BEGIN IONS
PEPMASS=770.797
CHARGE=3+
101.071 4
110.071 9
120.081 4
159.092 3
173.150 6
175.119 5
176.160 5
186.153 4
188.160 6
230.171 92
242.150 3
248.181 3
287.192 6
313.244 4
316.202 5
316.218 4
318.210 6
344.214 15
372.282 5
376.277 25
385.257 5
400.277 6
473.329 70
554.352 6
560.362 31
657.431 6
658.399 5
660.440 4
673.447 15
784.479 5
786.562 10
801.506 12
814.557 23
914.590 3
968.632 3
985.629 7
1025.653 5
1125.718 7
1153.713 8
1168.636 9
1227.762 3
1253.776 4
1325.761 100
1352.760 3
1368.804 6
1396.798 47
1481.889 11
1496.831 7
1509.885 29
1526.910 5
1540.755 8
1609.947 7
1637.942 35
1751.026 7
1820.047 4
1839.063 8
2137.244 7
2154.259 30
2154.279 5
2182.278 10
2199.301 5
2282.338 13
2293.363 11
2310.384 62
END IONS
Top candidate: [TMT6plex]-GLGK[TMT6plex]PGGQGDAIQLSPK[TMT6plex]
Estimated confidence: almost certain
Modified residues: a TMT 6/10/11-plex tag on the N-terminus, a TMT 6/10/11-plex tag on K4 and a TMT 6/10/11-plex tag on K17
Chemical formula: C94[13C]12H179N24[15N]3O29
Calculated monoisotopic mass: 2309.3676 Da
Bond coverage: 13 of 16
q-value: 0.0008
Source protein: Rho guanine nucleotide exchange factor 16 (ARHGEF16, Q5VV41)
Position in protein: 160-176
Organism: Homo sapiens
Annotation:
Imm-Q 101.071
intact tag 230.171
internal IQ 242.150
b1 287.192
a2 372.282
y1 376.277
b2 400.277
y2 473.329
y3 560.362
y4 673.447
y5-NH3 784.479
a4 786.562
y5 801.506
b4 814.557
y6 914.590
b6 968.632
y7 985.629
b7 1025.653
a8 1125.718
b8 1153.713
b10 1325.761
a11 1368.804
b11 1396.798
a12 1481.889
y13 1496.831
b12 1509.885
a13 1609.947
b13 1637.942
b14 1751.026
b15-H2O 1820.047
precursor 2310.384

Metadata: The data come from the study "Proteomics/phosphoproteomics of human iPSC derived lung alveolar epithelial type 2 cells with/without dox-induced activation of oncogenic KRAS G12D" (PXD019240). Taxonomy: Homo sapiens. Sample conditions: strain: iPSC line with NKX2-1 GFP and SFTPC tdTomato reporters; material: iPSC-derived alveolar epithelial type 2 cells; genotype: doxycycline-inducible KRAS G12D in AAVS1; extract: whole proteome; tmt mix: doxycycline vs vehicle. Enzyme used for proteolysis: trypsin. Spectrometer: Q Exactive HF-X. Fragment peaks have been charge-reduced to 1+ wherever their charge could be determined.